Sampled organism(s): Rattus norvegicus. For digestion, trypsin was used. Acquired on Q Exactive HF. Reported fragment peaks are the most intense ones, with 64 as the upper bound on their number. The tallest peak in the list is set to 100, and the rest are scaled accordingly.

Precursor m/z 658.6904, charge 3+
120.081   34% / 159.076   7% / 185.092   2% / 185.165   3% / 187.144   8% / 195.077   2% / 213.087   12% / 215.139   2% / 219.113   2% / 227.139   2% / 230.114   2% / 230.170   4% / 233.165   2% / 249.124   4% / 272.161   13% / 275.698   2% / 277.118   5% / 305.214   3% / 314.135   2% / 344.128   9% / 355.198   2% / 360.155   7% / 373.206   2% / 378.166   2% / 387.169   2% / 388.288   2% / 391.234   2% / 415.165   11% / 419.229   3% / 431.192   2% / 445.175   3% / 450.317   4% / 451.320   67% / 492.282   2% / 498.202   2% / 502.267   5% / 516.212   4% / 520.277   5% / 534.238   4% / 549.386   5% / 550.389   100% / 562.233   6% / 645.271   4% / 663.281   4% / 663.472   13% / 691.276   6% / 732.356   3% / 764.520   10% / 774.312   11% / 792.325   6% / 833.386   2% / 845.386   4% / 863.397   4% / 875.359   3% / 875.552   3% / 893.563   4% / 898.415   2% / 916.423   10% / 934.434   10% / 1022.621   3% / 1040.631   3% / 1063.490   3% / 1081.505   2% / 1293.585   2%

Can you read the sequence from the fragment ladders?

The neutral mass is 1973.049 Da for the 3+ precursor at m/z 658.6904.

Take water plus a proton (19.018) as the start and read the y series from the C-terminus:
y1 451.320: +432.302 = K(+304.21)
y2 550.389: +99.069 = V
y3 663.472: +113.083 = L/I
y4 764.520: +101.048 = T
y5 893.563: +129.043 = E
y6 1040.631: +147.068 = F
Delta mass, final y ion to intact peptide (MH+): 933.43 = unidentified residues

Here is the b series, read from the N-terminus and starting from a proton (1.007):
b2 159.076: +158.069 = possibly A + S, or G + T (order not shown)
b3 272.161: +113.085 = L/I
b4 419.229: +147.068 = F
b5 520.277: +101.048 = T
b7 732.356: +212.079 = possibly D + P (order not shown)
b8 863.397: +131.041 = M
b9 934.434: +71.037 = A
b10 1081.505: +147.071 = F

That gives (158.069 Da)LFT(212.079 Da)MAFETLVK[TMTpro]; these steps do not settle the rest. Leu and Ile weigh the same, so both are written L.

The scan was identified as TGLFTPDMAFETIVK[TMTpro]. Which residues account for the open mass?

The gap of 158.069 is TG, calculated 158.069.
The gap of 212.079 is PD, calculated 212.080.
Whole peptide: calculated 1973.050 Da, measured 1973.049.

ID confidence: 0.99
Peaks accounted for:
m/z 120.08: immonium F
m/z 159.08: b2
m/z 185.09: internal PD-CO
m/z 187.14: internal TI-CO
m/z 213.09: internal PD
m/z 215.14: internal TI
m/z 219.11: internal AF
m/z 249.12: internal FT
m/z 272.16: b3
m/z 275.70: y2^2
m/z 277.12: internal FE
m/z 305.21: whole tag
m/z 314.14: internal TPD
m/z 344.13: internal PDM
m/z 360.16: internal FET-H2O
m/z 378.17: internal FET
m/z 391.23: a4
m/z 415.17: internal PDMA
m/z 419.23: b4
m/z 445.18: internal TPDM
m/z 451.32: y1
m/z 492.28: a5
m/z 502.27: b5-H2O
m/z 520.28: b5
m/z 550.39: y2
m/z 562.23: internal PDMAF
m/z 663.47: y3
m/z 691.28: internal PDMAFE
m/z 732.36: b7
m/z 764.52: y4
m/z 845.39: b8-H2O
m/z 863.40: b8
m/z 875.55: y5-H2O
m/z 893.56: y5
m/z 916.42: b9-H2O
m/z 934.43: b9
m/z 1022.62: y6-H2O
m/z 1040.63: y6
m/z 1063.49: b10-H2O
m/z 1081.51: b10
m/z 1293.59: b12-H2O